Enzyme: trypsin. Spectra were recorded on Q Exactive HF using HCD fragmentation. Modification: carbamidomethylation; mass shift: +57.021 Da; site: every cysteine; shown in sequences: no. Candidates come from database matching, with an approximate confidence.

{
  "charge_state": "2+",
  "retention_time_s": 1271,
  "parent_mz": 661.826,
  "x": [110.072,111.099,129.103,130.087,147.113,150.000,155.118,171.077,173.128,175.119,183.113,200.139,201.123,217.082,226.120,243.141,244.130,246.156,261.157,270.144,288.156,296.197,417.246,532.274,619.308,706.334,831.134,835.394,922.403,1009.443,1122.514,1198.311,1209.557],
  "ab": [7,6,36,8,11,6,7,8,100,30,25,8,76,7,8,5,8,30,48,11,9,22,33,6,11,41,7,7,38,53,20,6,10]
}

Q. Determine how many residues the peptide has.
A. It contains 13 residues.

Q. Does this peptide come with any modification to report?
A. Yes. To be listed: deamidation on N9.

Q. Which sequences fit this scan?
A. ISLSSESSN[Deamidated]GVNK
Conf.: 99%

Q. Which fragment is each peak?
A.
- y1-H2O, 129.10
- y1-NH3, 130.09
- y1, 147.11
- a2, 173.13
- b2-H2O, 183.11
- b2, 201.12
- internal SE, 217.08
- y2-NH3, 244.13
- y2, 261.16
- internal SLS-H2O, 270.14
- internal SLS, 288.16
- b3-H2O, 296.20
- y4, 417.25
- y5, 532.27
- y6, 619.31
- y7, 706.33
- y8, 835.39
- y9, 922.40
- y10, 1009.44
- y11, 1122.51
- y12, 1209.56

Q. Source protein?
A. Alpha-1,4 glucan phosphorylase (PYGL, A0ABI7WQR6), residues 835 to 847.

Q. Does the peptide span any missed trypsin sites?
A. None were missed.

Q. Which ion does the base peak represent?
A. The identity of the m/z 173.128 peak is a2: the first 2 residues (IS), charge 1+, minus CO.